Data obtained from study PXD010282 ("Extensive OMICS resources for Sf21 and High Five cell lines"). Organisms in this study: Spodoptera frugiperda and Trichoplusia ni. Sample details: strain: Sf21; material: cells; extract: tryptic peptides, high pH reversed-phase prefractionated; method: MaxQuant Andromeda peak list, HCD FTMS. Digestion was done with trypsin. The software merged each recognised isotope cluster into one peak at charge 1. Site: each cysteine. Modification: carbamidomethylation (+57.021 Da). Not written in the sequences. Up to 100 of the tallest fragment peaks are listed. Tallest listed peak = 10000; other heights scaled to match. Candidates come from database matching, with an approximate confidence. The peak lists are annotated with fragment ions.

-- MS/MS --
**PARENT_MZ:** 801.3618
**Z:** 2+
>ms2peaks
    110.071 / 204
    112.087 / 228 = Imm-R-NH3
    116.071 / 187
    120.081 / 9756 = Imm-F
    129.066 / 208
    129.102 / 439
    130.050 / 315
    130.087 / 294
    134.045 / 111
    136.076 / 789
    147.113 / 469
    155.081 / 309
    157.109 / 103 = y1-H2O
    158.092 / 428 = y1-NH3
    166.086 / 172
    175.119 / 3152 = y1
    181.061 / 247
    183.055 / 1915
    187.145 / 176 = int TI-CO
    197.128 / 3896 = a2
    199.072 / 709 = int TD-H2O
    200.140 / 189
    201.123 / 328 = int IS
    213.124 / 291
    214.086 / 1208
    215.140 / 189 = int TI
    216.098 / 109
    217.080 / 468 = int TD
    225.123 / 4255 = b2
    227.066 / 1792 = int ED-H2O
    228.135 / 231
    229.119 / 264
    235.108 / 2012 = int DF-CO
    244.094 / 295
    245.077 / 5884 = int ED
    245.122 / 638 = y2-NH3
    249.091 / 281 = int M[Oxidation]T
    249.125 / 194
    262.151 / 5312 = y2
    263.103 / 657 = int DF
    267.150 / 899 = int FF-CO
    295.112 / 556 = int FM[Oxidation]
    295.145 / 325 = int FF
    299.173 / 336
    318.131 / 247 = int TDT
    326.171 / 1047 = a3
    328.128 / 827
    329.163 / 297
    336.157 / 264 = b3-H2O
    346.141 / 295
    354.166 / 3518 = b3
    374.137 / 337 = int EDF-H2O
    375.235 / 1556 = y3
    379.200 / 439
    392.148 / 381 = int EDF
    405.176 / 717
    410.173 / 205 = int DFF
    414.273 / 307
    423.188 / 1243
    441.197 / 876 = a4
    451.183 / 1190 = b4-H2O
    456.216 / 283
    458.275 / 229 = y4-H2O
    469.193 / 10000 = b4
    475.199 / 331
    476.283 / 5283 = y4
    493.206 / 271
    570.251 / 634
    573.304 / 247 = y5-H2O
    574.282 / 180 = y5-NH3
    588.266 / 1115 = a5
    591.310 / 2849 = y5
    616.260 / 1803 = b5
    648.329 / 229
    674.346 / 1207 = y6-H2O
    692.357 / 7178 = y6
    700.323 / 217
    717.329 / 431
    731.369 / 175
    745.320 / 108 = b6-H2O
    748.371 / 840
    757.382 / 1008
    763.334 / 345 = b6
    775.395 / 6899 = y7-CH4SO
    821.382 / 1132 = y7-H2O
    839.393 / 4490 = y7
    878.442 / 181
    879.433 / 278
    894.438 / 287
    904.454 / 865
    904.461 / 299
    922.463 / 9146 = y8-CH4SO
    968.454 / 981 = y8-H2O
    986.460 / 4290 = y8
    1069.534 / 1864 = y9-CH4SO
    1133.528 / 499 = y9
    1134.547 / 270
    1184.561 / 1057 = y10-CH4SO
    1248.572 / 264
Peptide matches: {"[Gln->pyro-Glu]-QLEDFFM[Oxidation]TDTISR": 0.99}
Mods: cyclisation to pyroglutamate on the N-terminus and oxidation on M7
Chemical formula: C70H104N16O25S
Matched intensity: 85%
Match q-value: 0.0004
Order taken from the database: Q1-L2